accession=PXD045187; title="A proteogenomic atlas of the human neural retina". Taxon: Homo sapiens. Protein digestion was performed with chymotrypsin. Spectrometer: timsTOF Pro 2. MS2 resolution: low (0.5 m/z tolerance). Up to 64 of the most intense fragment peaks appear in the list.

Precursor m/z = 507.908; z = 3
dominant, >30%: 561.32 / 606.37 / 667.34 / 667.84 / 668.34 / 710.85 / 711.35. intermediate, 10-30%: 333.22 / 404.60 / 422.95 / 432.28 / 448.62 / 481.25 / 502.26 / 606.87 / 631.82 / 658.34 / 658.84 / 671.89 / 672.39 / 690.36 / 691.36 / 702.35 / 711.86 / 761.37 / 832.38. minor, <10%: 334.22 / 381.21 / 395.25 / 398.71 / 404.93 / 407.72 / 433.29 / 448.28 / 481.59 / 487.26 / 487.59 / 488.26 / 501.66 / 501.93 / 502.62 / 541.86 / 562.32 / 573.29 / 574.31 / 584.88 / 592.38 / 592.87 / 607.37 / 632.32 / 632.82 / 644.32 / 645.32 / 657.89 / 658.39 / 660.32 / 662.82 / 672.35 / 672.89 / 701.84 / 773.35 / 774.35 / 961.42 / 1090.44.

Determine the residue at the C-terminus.
R, that is, arginine.

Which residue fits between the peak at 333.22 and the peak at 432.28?
Peak-to-peak difference 99.06; matches valine (V), residue mass 99.07.

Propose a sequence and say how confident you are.
TSADRETAEEVSAR - 99%

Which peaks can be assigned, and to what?
mz,ion
333.22,y3
407.72,b8-H2O²⁺
422.95,y8-H2O²⁺
432.28,y4
433.29,y4 13C
481.25,b9²⁺
487.26,y9-H2O²⁺
502.26,prec-H2O³⁺
561.32,y5
562.32,y5 13C
631.82,y11²⁺
658.34,y12-H2O²⁺
660.32,b6
667.34,y12²⁺
672.39,y6-H2O
690.36,y6
691.36,y6 13C
701.84,y13-H2O²⁺
710.85,y13²⁺
761.37,y7 or b7
832.38,b8
961.42,b9
1090.44,b10

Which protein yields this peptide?
Microtubule-associated protein 2 (MAP2, P11137), residues 80 to 93.

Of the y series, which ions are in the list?
y3, y4, y5, y6, y11, y12 and y13.

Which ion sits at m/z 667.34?
The identity of the m/z 667.34 peak is y12²⁺: the last 12 residues (ADRETAEEVSAR), charge 2+.